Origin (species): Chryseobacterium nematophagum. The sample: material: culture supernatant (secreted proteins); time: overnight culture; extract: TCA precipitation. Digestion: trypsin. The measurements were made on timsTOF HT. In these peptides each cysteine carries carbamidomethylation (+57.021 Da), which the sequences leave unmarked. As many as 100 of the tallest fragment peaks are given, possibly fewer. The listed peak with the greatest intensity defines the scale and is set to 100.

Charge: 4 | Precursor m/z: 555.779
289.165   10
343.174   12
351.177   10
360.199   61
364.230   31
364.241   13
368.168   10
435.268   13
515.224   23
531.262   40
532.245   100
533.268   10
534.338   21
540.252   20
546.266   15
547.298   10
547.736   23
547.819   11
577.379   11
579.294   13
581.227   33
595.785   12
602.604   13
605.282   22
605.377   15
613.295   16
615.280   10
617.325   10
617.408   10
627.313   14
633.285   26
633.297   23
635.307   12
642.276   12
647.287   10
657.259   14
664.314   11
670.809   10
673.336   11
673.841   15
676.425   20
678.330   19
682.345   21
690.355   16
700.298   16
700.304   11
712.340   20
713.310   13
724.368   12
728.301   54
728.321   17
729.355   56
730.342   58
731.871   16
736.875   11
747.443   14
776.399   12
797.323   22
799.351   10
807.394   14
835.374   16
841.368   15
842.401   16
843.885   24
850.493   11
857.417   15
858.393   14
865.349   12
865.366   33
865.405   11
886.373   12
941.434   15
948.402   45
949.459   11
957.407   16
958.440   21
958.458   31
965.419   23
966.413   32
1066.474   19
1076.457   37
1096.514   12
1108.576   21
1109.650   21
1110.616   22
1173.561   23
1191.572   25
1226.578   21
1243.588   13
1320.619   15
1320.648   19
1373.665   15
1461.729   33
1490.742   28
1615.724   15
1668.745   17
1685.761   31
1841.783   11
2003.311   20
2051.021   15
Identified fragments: y3 +GGR = 289.17, y4 +A = 360.20, y6 +GN(+0.98) = 532.25, y7 +T = 633.30, y8 +P = 730.34, y9 +Q = 858.39, y11 +HT = 1096.51, y12 +F = 1243.59, y16 = 1615.72, y17++ +A = 843.89, b5 = 534.34, b6 +A = 605.38, b7 +A = 676.43, b8 +A = 747.44, b14 = 1490.74, y4-NH3 = 343.17, y6-NH3 = 515.22, y7-H2O = 615.28, y8-H2O = 712.34, y8-NH3 = 713.31, y9-NH3 = 841.37, y10-H2O = 941.43, y11-NH3++ = 540.25, y12-NH3 = 1226.58, y12-H2O++ = 613.30, y13-H2O++ = 670.81, y14-H2O++ = 728.32, y16-H2O++ = 799.35, y17-H2O = 1668.75, y17-NH3++ = 835.37, b14-H2O++ = 736.88, a6 = 577.38, int(HAAA) = 351.18
Top candidate: GLIIHAAADDFHTQPTGN(+0.98)AGGR (98%)
Modifications: deamidation on N18 | Chemical formula: C95H146N30O32 | Intensity explained: 35% | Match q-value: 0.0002 | Protein's organism: Chryseobacterium nematophagum